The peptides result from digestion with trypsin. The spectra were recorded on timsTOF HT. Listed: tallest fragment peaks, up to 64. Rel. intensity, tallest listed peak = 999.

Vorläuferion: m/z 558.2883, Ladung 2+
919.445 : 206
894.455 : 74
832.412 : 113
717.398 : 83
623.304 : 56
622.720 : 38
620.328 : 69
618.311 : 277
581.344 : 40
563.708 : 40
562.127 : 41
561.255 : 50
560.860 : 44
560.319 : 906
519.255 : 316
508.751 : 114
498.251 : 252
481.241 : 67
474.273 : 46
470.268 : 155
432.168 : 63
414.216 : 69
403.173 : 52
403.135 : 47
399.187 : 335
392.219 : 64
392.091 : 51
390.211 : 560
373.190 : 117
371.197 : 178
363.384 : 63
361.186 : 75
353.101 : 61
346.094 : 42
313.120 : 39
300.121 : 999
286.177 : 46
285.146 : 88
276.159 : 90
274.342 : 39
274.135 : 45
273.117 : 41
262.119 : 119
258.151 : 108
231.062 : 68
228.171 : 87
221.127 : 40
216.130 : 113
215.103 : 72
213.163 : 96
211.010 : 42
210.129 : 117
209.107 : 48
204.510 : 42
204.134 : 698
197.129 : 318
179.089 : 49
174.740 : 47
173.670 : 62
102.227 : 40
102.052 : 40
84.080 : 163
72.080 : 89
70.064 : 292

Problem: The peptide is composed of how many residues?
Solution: Residue count: 11.

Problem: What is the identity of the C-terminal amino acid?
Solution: Arginine, i.e. R.

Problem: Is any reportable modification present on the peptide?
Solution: No, there is none to report.

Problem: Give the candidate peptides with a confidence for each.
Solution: VPSDVVEGSAR, 99%

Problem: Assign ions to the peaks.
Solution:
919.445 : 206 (y9)
894.455 : 74 (none)
832.412 : 113 (y8)
717.398 : 83 (y7)
623.304 : 56 (none)
622.720 : 38 (none)
620.328 : 69 (none)
618.311 : 277 (y6)
581.344 : 40 (none)
563.708 : 40 (none)
562.127 : 41 (none)
561.255 : 50 (none)
560.860 : 44 (none)
560.319 : 906 (none)
519.255 : 316 (y5)
508.751 : 114 (y10^2+)
498.251 : 252 (b5)
481.241 : 67 (none)
474.273 : 46 (none)
470.268 : 155 (none)
432.168 : 63 (none)
414.216 : 69 (none)
403.173 : 52 (none)
403.135 : 47 (none)
399.187 : 335 (b4)
392.219 : 64 (none)
392.091 : 51 (none)
390.211 : 560 (y4)
373.190 : 117 (y4-NH3)
371.197 : 178 (none)
363.384 : 63 (none)
361.186 : 75 (none)
353.101 : 61 (none)
346.094 : 42 (none)
313.120 : 39 (none)
300.121 : 999 (PSD internal)
286.177 : 46 (none)
285.146 : 88 (none)
276.159 : 90 (none)
274.342 : 39 (none)
274.135 : 45 (none)
273.117 : 41 (none)
262.119 : 119 (none)
258.151 : 108 (none)
231.062 : 68 (none)
228.171 : 87 (none)
221.127 : 40 (none)
216.130 : 113 (none)
215.103 : 72 (none)
213.163 : 96 (none)
211.010 : 42 (none)
210.129 : 117 (none)
209.107 : 48 (none)
204.510 : 42 (none)
204.134 : 698 (none)
197.129 : 318 (b2)
179.089 : 49 (none)
174.740 : 47 (none)
173.670 : 62 (none)
102.227 : 40 (none)
102.052 : 40 (none)
84.080 : 163 (none)
72.080 : 89 (V immonium)
70.064 : 292 (P immonium)

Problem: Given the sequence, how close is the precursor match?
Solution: Theoretical m/z 558.2882; mass error +0.2 ppm.

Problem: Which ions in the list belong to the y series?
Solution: y4, y5, y6, y7, y8, y9 and y10.

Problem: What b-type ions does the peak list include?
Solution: b2, b4 and b5.

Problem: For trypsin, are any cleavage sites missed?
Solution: None were missed.